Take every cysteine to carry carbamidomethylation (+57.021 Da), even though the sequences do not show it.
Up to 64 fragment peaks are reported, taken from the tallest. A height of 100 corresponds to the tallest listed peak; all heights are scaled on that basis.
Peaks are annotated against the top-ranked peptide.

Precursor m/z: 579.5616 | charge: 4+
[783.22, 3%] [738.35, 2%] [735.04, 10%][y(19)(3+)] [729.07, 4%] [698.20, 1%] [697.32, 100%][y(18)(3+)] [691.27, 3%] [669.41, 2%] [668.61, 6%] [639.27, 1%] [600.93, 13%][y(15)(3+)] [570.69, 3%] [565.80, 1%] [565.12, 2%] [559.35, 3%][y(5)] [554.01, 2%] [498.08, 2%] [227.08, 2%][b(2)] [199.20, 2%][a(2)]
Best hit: LLSSDERQSIIHEFTGLLEK [90%]
Modified residues: none | Formula: C102H167N27O34 | Error: +0.2 ppm | Share of listed intensity explained: 80% | Protein match: Coproheme decarboxylase (chdC, P39645)

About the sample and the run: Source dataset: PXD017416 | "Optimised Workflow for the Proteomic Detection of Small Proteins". Taxon: Bacillus subtilis subsp. subtilis str. 168. Digested with trypsin. Peptide fragmentation: CID. Fragment m/z values are accurate only to about 0.5.